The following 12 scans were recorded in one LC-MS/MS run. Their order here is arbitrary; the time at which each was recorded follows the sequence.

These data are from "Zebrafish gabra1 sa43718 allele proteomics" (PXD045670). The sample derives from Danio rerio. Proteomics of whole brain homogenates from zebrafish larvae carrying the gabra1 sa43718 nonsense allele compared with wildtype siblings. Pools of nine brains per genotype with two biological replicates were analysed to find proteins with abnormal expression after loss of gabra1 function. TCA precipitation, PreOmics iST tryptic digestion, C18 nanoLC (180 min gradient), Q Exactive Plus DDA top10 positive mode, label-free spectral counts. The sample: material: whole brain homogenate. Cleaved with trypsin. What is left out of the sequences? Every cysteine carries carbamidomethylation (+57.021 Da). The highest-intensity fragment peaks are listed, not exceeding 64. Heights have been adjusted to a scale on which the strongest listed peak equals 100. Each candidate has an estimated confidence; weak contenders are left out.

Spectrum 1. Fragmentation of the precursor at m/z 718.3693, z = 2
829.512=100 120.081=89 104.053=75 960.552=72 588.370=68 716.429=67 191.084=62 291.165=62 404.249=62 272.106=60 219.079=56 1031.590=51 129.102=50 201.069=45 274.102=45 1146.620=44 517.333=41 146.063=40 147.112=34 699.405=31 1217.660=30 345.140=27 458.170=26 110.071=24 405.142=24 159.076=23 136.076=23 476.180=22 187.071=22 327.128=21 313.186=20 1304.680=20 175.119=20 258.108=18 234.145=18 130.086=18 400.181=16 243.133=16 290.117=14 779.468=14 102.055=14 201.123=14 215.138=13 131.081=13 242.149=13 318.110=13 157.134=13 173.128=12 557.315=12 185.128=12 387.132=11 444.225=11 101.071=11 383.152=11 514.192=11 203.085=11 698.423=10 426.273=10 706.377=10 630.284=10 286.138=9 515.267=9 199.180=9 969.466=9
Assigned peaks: {"immonium Q": 101.07, "immonium M": 104.05, "y1-18": 129.10, "y1-17": 130.09, "int(SA-28)": 131.08, "y1": 147.11, "int(AL-28)": 157.13, "int(SA)": 159.08, "int(AL)": 185.13, "int(AD)": 187.07, "a2": 191.08, "b2-18": 201.07, "int(AM)": 203.09, "b2": 219.08, "y2": 234.15, "int(LQ)": 242.15, "int(ADA)": 258.11, "b3-18": 272.11, "int(SAD)": 274.10, "b3": 290.12, "y3": 291.17, "int(LQA)": 313.19, "int(DAM)": 318.11, "int(SADA)": 345.14, "b4-18": 387.13, "y4": 404.25, "b4": 405.14, "int(LQAL)": 426.27, "int(AMLQ)": 444.23, "b5-18": 458.17, "b5": 476.18, "y5": 517.33, "y6": 588.37, "y7-18": 698.42, "y7-17": 699.41, "y7": 716.43, "y8": 829.51, "y9": 960.55, "y10": 1031.59, "y11": 1146.62, "y12": 1217.66, "y13": 1304.68}
Assignment: MSADAMLQALLGSK
Est. probability: 99%
Retention time: 176.1 min

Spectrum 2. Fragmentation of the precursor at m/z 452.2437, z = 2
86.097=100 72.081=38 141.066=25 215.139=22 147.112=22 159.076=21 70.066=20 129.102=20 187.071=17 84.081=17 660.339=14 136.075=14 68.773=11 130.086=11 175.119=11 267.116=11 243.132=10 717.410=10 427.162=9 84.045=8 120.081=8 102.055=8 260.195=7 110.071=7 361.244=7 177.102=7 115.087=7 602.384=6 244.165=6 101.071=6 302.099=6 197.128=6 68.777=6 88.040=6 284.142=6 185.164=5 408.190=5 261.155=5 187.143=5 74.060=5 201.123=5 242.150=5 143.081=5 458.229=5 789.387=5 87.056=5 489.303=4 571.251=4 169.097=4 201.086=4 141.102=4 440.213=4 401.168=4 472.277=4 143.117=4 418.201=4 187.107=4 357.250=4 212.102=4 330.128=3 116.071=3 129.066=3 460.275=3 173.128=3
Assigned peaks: {"immonium T": 74.06, "immonium Q-17": 84.05, "immonium K-17": 84.08, "immonium L/I": 86.10, "immonium D": 88.04, "immonium Q": 101.07, "y1-18": 129.10, "y1-17": 130.09, "y1": 147.11, "a2": 159.08, "b2": 187.07, "y2": 260.20, "b3": 302.10, "y3": 361.24, "y4-17": 472.28, "y4": 489.30, "y5": 602.38, "y6": 717.41}
Assignment: ADDLQTIK
Est. probability: 99%
Retention time: 96.4 min

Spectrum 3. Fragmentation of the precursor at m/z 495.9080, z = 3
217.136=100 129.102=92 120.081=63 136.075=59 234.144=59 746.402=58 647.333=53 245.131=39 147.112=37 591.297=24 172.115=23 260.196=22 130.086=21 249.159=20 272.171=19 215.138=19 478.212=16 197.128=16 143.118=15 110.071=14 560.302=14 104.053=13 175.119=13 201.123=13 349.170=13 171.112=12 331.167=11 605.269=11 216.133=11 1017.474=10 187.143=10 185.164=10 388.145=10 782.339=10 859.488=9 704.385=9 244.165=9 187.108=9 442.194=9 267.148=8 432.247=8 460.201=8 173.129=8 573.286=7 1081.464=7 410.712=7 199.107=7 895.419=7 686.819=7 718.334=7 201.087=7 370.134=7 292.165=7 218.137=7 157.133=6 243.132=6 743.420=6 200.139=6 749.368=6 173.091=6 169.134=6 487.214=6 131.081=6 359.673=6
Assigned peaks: {"immonium M": 104.05, "y1-18": 129.10, "y1-17": 130.09, "immonium Y": 136.08, "y1": 147.11, "y2-18": 216.13, "y2": 234.14, "a2": 249.16, "y3": 349.17, "y4-18": 460.20, "y4": 478.21, "y5-18": 573.29, "y5": 591.30, "y11(2+)": 686.82, "y6": 704.39, "b6-64": 718.33, "b6": 782.34, "b7": 895.42, "y9-64": 1017.47, "y9": 1081.46}
Assignment: LYKDDM[+15.9949]LLEDSK
Est. probability: 99%
Retention time: 117.6 min

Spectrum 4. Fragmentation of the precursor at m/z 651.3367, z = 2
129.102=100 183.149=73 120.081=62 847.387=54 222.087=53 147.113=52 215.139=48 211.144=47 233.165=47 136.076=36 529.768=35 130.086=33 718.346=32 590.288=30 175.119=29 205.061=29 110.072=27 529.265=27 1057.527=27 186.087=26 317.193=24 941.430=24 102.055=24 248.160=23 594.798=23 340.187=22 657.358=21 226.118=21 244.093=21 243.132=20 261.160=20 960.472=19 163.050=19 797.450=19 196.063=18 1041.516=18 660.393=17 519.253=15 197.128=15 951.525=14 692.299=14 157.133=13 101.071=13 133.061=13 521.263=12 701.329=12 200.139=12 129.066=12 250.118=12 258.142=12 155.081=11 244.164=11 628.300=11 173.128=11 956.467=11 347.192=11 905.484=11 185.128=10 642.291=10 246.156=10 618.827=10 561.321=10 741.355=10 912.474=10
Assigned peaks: {"immonium E": 102.06, "immonium H": 110.07, "immonium F": 120.08, "y1-18": 129.10, "y1-17": 130.09, "y1": 147.11, "a2": 233.17, "y2": 248.16, "b2": 261.16, "y9(2+)": 521.26, "y5": 561.32, "y10(2+)": 594.80, "b5": 642.29, "y6": 660.39, "b6": 741.36, "y7": 797.45, "y8": 912.47, "b8": 941.43, "y9": 1041.52}
Assignment: LFEDHVEALTK
Est. probability: 90%
Looks chimeric with: ELPLEQASDAAR, 2+, precursor 650.33. Ions: y1 175.12, b2 243.13, y2 246.16, y3 317.19, b3 340.19, y5 519.25, y6 590.29, y7 718.35, y8 847.39, y9 960.47, y10 1057.53
Retention time: 133.4 min

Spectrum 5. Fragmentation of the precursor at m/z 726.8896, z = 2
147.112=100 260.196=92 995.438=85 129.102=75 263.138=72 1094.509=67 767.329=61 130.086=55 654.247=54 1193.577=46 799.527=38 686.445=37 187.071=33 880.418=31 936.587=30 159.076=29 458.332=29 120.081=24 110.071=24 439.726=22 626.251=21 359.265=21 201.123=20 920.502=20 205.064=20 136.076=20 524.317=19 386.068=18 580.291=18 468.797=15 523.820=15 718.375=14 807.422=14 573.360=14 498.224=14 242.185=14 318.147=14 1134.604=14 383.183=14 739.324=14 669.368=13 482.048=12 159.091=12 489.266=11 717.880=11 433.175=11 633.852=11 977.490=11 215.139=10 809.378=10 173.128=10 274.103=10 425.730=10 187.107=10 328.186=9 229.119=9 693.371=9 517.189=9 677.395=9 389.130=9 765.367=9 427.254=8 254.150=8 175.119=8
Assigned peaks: {"immonium H": 110.07, "y1-18": 129.10, "y1-17": 130.09, "y1": 147.11, "a2": 159.08, "b2": 187.07, "int(ID-28)": 201.12, "int(ID)": 229.12, "y2-18": 242.19, "y2": 260.20, "b3": 274.10, "int(IDV)": 328.19, "y3": 359.27, "b4": 389.13, "int(IDVV)": 427.25, "y4": 458.33, "y8(2+)": 468.80, "b9(2+)": 498.22, "b5": 517.19, "y9-18(2+)": 523.82, "y9-17(2+)": 524.32, "y5": 573.36, "a6": 626.25, "y11(2+)": 633.85, "b6": 654.25, "y12(2+)": 669.37, "y6": 686.45, "precursor-18(2+)": 717.88, "precursor-17(2+)": 718.38, "b7": 767.33, "y7": 799.53, "b8": 880.42, "y8": 936.59, "b9": 995.44, "b10": 1094.51, "b11": 1193.58}
Assignment: DASDQHIIDVVLK
Est. probability: 99%
Retention time: 156.2 min

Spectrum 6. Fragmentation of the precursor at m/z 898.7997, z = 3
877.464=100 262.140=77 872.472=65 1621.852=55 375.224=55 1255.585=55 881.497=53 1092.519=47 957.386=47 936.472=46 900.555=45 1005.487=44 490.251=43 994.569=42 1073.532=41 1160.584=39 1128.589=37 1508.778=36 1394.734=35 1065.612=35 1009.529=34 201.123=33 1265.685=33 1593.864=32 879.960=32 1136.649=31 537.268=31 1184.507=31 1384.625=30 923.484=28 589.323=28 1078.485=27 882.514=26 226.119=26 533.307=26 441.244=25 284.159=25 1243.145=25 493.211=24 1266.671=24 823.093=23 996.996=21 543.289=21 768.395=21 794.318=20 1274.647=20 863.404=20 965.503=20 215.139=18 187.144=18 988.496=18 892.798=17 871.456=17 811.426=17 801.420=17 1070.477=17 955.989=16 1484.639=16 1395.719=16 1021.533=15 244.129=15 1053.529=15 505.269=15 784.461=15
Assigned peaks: {"a2": 201.12, "int(PQ)": 226.12, "y2-18": 244.13, "y2": 262.14, "y3": 375.22, "b8(2+)": 441.24, "y4": 490.25, "y9-64(2+)": 505.27, "b10(2+)": 533.31, "y9(2+)": 537.27, "b5": 543.29, "y5": 589.32, "b7": 768.40, "b15(2+)": 811.43, "b16-17(2+)": 871.46, "y8-64": 872.47, "precursor-64(3+)": 877.46, "b16(2+)": 879.96, "b8": 881.50, "precursor-18(3+)": 892.80, "b17(2+)": 923.48, "y8": 936.47, "b18-17(2+)": 988.50, "b9": 994.57, "b18(2+)": 997.00, "y9-64": 1009.53, "b19(2+)": 1053.53, "b10": 1065.61, "y9": 1073.53, "b11": 1136.65, "b21(2+)": 1160.58, "b12": 1265.69, "b23(2+)": 1274.65, "b13": 1394.73, "b14": 1508.78, "a15": 1593.86, "b15": 1621.85}
Assignment: IDSARPQILAAEENLHSM[+15.9949]IVDLDK
Est. probability: 99%
Retention time: 168.1 min

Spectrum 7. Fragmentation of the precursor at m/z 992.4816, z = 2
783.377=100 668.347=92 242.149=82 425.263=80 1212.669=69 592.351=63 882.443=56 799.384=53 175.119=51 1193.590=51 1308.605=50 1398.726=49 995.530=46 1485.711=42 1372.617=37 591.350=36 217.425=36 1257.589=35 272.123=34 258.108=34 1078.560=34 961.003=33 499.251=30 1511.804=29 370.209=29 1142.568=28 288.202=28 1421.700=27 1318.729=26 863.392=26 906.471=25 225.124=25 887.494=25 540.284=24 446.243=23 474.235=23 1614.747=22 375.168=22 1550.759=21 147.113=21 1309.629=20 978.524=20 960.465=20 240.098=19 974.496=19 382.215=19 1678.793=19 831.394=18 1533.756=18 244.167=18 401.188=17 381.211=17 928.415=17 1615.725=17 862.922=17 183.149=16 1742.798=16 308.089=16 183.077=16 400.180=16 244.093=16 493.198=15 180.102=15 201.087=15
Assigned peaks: {"y1": 175.12, "b2-17": 225.12, "int(QE-18)": 240.10, "b2": 242.15, "int(DQ)": 244.09, "int(QE)": 258.11, "y2": 288.20, "b3": 370.21, "y3": 425.26, "b4": 499.25, "y4": 540.28, "y5": 668.35, "y6": 783.38, "y14-17(2+)": 863.39, "y7": 882.44, "y8": 995.53, "y9-64": 1078.56, "y9": 1142.57, "y10-64": 1193.59, "y10": 1257.59, "y11": 1372.62, "y12-64": 1421.70, "y12": 1485.71, "y13": 1614.75, "y14": 1742.80}
Assignment: LQQELDDM[+15.9949]LVDQDHLR
Est. probability: 90%
Retention time: 143.4 min

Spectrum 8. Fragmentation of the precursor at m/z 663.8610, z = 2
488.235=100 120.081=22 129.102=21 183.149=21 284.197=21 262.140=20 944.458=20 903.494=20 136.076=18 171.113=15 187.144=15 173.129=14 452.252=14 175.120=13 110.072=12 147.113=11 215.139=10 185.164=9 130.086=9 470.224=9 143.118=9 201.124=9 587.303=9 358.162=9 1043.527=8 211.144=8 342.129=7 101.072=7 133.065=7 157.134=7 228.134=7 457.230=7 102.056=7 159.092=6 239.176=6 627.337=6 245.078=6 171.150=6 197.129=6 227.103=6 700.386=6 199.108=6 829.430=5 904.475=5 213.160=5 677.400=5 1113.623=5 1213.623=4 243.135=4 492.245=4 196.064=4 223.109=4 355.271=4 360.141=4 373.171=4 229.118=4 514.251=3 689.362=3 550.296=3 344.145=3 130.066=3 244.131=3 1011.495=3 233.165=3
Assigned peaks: {"immonium E": 102.06, "y1-18": 129.10, "y1-17": 130.09, "a2": 143.12, "y1": 147.11, "b2": 171.11, "int(LV-28)": 185.16, "int(VP)": 197.13, "int(PE-28)": 199.11, "int(LV)": 213.16, "int(EL-28)": 215.14, "int(PE)": 227.10, "int(EL)": 243.14, "y2-18": 244.13, "int(DE)": 245.08, "y2": 262.14, "b3": 284.20, "int(PED)": 342.13, "int(VDE)": 344.15, "int(DEL)": 358.16, "y3-18": 373.17, "int(LVDE)": 457.23, "y4-18": 470.22, "y4": 488.24, "y5": 587.30, "b6": 627.34, "y6": 700.39, "y7": 829.43, "y8": 944.46, "y9": 1043.53, "y11": 1213.62}
Assignment: IGLVDELVPEDK
Est. probability: 99%
Retention time: 165.8 min

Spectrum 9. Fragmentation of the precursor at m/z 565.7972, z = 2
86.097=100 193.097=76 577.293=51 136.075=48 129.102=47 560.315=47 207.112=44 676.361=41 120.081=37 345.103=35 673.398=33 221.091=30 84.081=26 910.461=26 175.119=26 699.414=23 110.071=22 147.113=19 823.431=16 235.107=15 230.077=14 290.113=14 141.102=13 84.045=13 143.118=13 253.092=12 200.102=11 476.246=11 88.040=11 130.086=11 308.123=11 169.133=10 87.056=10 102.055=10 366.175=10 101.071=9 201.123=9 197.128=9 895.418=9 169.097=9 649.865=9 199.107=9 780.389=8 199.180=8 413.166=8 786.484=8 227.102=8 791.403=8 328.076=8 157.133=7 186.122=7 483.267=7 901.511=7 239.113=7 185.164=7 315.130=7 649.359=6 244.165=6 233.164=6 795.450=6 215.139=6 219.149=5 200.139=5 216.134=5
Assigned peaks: {"immonium Q-17": 84.05, "immonium L/I": 86.10, "immonium N": 87.06, "a1": 88.04, "immonium Q": 101.07, "y1": 175.12, "b2": 230.08, "b3-17": 328.08, "b3": 345.10, "y5": 560.32, "y6": 673.40, "y7": 786.48, "y8": 901.51}
Assignment: DNDLIGQTVR
Est. probability: 90%
Looks chimeric with: GYSFVTTAER, 2+, precursor 565.78. Ions: b2 221.09, b3 308.12, y4 476.25, y5 577.29, y6 676.36, y7 823.43, y8 910.46
Retention time: 129.6 min

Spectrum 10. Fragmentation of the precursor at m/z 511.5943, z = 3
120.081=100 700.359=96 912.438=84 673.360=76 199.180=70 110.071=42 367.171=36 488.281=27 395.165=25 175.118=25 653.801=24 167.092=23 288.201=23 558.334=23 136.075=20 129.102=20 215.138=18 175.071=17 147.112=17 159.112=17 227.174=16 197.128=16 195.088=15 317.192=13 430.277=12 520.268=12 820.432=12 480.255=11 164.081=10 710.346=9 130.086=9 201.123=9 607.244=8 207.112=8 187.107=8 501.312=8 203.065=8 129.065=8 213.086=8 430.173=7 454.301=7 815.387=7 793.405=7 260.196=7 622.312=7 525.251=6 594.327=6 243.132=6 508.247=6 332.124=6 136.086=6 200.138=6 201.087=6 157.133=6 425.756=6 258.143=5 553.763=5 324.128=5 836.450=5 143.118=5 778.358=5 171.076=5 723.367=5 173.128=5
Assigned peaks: {"immonium H": 110.07, "y1": 175.12, "a2": 199.18, "b2": 227.17, "y2": 288.20, "int(EGH)": 324.13, "int(AEGH)": 395.17, "y4": 488.28, "y9(2+)": 525.25, "y10(2+)": 553.76, "y12(2+)": 653.80, "y6": 700.36, "y13(2+)": 710.35, "y7": 815.39, "y8": 912.44}
Assignment: LLAEGHPDPDAELR
Est. probability: 99%
Retention time: 121.2 min

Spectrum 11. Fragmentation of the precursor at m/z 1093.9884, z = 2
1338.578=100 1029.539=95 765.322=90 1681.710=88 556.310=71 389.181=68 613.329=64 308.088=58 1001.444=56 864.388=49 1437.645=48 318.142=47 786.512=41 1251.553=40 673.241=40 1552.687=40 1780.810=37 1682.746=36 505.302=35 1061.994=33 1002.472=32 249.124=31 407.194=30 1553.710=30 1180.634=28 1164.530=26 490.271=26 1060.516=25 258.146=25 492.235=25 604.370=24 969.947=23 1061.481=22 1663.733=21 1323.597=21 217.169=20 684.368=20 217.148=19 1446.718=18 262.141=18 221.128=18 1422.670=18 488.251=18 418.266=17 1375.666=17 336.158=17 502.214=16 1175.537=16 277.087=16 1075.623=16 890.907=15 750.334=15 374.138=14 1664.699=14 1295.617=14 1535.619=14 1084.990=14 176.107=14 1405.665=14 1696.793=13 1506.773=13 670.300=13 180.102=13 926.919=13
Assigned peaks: {"a2": 221.13, "b2": 249.12, "int(SAV)": 258.15, "y2": 262.14, "b3-18": 318.14, "b3": 336.16, "b4-18": 389.18, "b4": 407.19, "b5-18": 488.25, "y4": 492.24, "b7": 750.33, "y7": 765.32, "y8": 864.39, "y16(2+)": 890.91, "y18(2+)": 969.95, "y9": 1001.44, "precursor-18(2+)": 1084.99, "y10": 1164.53, "y11": 1251.55, "b12": 1323.60, "y12": 1338.58, "b13": 1422.67, "y13": 1437.65, "y14-17": 1535.62, "y14": 1552.69, "y15-18": 1663.73, "y15-17": 1664.70, "y15": 1681.71, "y16": 1780.81}
Assignment: FTSAVEDVSSYHVSGETEDK
Est. probability: 99%
Retention time: 135.9 min

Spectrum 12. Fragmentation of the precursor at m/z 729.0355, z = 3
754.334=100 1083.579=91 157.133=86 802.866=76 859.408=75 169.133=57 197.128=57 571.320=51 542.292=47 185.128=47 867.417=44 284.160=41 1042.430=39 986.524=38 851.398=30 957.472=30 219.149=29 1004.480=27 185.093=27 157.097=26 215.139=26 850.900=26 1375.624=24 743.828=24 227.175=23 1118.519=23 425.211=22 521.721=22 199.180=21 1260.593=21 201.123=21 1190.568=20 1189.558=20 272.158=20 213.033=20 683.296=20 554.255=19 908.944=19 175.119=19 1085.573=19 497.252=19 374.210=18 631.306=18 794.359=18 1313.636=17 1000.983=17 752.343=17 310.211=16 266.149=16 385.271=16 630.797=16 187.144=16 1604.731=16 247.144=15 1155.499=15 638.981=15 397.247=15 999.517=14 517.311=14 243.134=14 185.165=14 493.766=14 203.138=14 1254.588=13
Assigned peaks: {"int(SP-28)": 157.10, "a2": 157.13, "int(PV-28)": 169.13, "y1": 175.12, "int(SP)": 185.09, "b2": 185.13, "int(LT-28)": 187.14, "int(PV)": 197.13, "int(IS)": 201.12, "int(LT)": 215.14, "int(SPV-18)": 266.15, "b3": 272.16, "int(SPV)": 284.16, "int(PVL)": 310.21, "y3": 425.21, "y4": 554.26, "y11(2+)": 630.80, "y5": 683.30, "y13-17(2+)": 743.83, "y13(2+)": 752.34, "y6": 754.33, "y14-17(2+)": 794.36, "y14(2+)": 802.87, "y15-17(2+)": 850.90, "y15-17(2+) isotope": 851.40, "y15(2+)": 859.41, "y7": 867.42, "y16(2+)": 908.94, "y17(2+)": 957.47, "y18(2+)": 1000.98, "y8": 1004.48, "y9": 1118.52, "y10": 1189.56, "y10 isotope": 1190.57, "y11": 1260.59, "y12": 1375.62, "y14": 1604.73}
Assignment: AISPVLTQDAANHIAEEYSR
Est. probability: 99%
Retention time: 155.6 min